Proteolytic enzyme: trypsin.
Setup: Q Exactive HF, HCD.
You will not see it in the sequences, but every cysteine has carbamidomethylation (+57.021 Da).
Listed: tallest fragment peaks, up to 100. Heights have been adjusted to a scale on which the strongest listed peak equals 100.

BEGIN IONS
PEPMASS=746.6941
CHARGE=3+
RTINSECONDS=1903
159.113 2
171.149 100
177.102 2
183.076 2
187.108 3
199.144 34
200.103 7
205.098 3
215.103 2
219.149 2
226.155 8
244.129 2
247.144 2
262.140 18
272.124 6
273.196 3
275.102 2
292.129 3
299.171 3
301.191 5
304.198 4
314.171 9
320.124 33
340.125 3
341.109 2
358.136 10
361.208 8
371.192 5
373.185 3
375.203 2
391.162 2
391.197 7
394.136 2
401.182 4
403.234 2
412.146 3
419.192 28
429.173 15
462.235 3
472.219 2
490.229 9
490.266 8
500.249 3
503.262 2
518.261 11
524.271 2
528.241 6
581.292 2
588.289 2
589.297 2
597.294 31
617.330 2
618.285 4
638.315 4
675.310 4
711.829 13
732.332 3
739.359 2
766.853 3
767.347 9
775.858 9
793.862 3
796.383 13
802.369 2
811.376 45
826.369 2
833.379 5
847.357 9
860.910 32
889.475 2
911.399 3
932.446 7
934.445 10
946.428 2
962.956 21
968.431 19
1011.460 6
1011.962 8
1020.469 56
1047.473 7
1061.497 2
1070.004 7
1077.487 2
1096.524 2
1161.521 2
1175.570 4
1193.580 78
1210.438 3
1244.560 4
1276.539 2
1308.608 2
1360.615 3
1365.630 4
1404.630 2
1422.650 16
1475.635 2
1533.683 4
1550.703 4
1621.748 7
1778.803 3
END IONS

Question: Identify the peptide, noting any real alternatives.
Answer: VVDGFVAQGGDPKGDGTGGYVDK
Chance of being right: 0.99

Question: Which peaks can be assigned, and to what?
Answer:
mz,ion
262.140,y2
361.208,y3
524.271,y4
581.292,y5
638.315,y6
739.359,y7
796.383,y8
968.431,y10
1096.524,y11
1193.580,y12
597.294,y12^2+
1308.608,y13
1365.630,y14
1422.650,y15
711.829,y15^2+
1550.703,y16
775.858,y16^2+
1621.748,y17
811.376,y17^2+
860.910,y18^2+
934.445,y19^2+
962.956,y20^2+
1020.469,y21^2+
1070.004,y22^2+
199.144,b2
314.171,b3
371.192,b4
518.261,b5
617.330,b6
244.129,y2-18
1175.570,y12-18
588.289,y12-18^2+
1404.630,y15-18
1533.683,y16-17
766.853,y16-18^2+
767.347,y16-17^2+
802.369,y17-18^2+
1011.460,y21-18^2+
1011.962,y21-17^2+
1061.497,y22-17^2+
500.249,b5-18
171.149,a2
490.266,a5
177.102,internal GF-28
187.108,internal VD-28
200.103,internal AQ
205.098,internal GF
215.103,internal VD
219.149,internal FV-28
226.155,internal PK
247.144,internal FV
272.124,internal VDG
299.171,internal VAQ
320.124,internal DGF
358.136,internal QGGD
375.203,internal GFVA
419.192,internal VDGF

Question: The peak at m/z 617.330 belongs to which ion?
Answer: m/z 617.330 is identified as b6, representing the first 6 residues (VVDGFV), charge 1+.

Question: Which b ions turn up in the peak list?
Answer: b2, b3, b4, b5 and b6.